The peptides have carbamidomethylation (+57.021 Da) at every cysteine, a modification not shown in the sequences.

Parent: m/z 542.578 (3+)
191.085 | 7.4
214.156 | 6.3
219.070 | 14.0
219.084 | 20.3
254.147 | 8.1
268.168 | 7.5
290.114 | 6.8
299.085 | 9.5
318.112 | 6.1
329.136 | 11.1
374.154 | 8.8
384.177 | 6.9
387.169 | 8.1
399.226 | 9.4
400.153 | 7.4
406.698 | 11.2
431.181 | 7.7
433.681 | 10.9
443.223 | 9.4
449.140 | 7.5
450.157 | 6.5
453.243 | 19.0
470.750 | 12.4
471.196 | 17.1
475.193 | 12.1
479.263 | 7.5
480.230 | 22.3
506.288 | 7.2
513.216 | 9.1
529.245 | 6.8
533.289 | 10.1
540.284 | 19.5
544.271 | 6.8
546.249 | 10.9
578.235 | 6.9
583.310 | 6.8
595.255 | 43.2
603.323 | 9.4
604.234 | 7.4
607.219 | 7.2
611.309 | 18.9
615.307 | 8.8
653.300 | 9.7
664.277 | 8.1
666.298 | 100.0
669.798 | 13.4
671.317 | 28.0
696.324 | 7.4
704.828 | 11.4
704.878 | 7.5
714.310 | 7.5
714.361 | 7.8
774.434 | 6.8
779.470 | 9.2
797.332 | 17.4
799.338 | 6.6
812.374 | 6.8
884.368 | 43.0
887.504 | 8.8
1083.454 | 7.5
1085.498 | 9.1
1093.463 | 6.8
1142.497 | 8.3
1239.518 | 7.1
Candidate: SMAPVGAGASMADMMAK
Confidence: 0.99
Modifications: none
Elemental formula: C65H112N18O22S4
Matched intensity: 42%
Bond coverage: 9 of 16
Organism: Caulobacter vibrioides
Precursor neutral mass: 1624.712 Da
Residues the ladder does not order: S1-A3, V5-G6, A7-G8, M14-K17
Marked peaks:
| m/z | ion |
|---|---|
| 480.230 | y(4) |
| 595.255 | y(5) |
| 666.298 | y(6) |
| 797.332 | y(7) |
| 884.368 | y(8) |
| 1083.454 | y(11) |
| 290.114 | b(3) |
| 387.169 | b(4) |
| 671.317 | b(8) |
| 578.235 | y(5)-17 |
| 433.681 | y(8)-18^2 |
| 653.300 | b(8)-18 |
| 191.085 | a(2) |
| 318.112 | internal MAD |
| 453.243 | internal PVGAGA |

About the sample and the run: Biological source: Caulobacter vibrioides NA1000. Recorded for this sample: strain: NA1000; medium: PYE. Digestion was done with trypsin. Mass spectrometer: timsTOF Pro.